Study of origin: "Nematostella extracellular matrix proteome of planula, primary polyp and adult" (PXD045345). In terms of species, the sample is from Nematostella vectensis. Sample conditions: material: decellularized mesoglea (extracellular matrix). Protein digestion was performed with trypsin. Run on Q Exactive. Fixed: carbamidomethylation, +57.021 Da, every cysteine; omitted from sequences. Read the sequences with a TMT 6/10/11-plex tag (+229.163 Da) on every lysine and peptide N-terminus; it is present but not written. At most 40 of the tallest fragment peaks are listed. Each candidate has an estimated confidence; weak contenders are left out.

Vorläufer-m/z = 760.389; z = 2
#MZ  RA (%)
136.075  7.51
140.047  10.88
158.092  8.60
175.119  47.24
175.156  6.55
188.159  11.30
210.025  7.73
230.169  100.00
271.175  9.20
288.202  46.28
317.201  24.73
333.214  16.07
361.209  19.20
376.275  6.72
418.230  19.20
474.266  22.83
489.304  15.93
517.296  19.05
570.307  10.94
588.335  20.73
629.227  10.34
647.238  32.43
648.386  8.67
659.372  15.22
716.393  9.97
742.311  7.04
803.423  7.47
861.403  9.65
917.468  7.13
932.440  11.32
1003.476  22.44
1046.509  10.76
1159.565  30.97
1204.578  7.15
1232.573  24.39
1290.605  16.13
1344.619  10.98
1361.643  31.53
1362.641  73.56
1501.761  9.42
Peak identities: 175.119 -> y1+ | 288.202 -> y2+ | 474.266 -> y4+ | 861.403 -> y8+ | 932.440 -> y9+ | 1003.476 -> y10+ | 1159.565 -> y12+ | 361.209 -> b1+ | 418.230 -> b2+ | 517.296 -> b3+ | 588.335 -> b4+ | 659.372 -> b5+ | 716.393 -> b6+ | 803.423 -> b7+ | 917.468 -> b8+ | 1046.509 -> b9+ | 1232.573 -> b11+ | 158.092 -> y1-NH3+ | 271.175 -> y2-NH3+ | 333.214 -> a1+ | 489.304 -> a3+ | 1204.578 -> a11+ | 230.169 -> intact tag
Sequences that fit:
1. MGVAAGSNEGEIR	very strong, 99%
Modifications: only the fixed ones
Elemental formula: C59[13C]4H107N18[15N]O22S
Calculated monoisotopic mass: 1518.7663 Da
Share of listed intensity explained: 64%
Bonds covered: 11 of 12
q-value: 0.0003
Source protein: Solute carrier family 12 member 9 (NEMVEDRAFT_v1g246035, A7SLI2)
Taxon: Nematostella vectensis
Neutral mass: 1518.763 Da
Residues the ladder does not order: G10-E11